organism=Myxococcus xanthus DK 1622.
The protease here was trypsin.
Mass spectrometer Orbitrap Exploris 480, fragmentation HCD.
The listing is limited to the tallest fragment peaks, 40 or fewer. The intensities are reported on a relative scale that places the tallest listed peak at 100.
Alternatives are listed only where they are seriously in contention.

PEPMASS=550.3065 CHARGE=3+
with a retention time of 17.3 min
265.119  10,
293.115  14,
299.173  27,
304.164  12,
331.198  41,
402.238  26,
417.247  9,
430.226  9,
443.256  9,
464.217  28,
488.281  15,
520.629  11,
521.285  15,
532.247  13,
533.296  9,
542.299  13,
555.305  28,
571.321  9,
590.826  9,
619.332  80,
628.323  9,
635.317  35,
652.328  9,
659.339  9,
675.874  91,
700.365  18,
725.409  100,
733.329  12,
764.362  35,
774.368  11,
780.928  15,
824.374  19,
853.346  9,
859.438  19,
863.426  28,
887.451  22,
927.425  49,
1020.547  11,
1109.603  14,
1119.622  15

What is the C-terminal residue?
Lysine (K).

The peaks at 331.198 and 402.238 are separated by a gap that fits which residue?
Spacing 71.040 -> alanine (A), residue mass 71.037.

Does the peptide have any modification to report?
No.

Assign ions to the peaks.
331.198 [y3 +PSK]; 402.238 [y4 +A]; 628.323 [y6 +PE]; 1109.603 [y10]; 555.305 [y10^2]; 590.826 [y11^2 +A]; 619.332 [y12^2 +G]; 675.874 [y13^2 +L]; 725.409 [y14^2 +V]; 299.173 [b3 +AQV]; 780.928 [y15-NH3^2]

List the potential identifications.
AQVLGAPERVPEAPSK [almost certain]
Looks chimeric with: TAYEM[+15.9949]ALER, 2+, precursor 550.26. Ions: 304.164 [y2]; 417.247 [y3]; 488.281 [y4]; 635.317 [y5]; 764.362 [y6]; 927.425 [y7]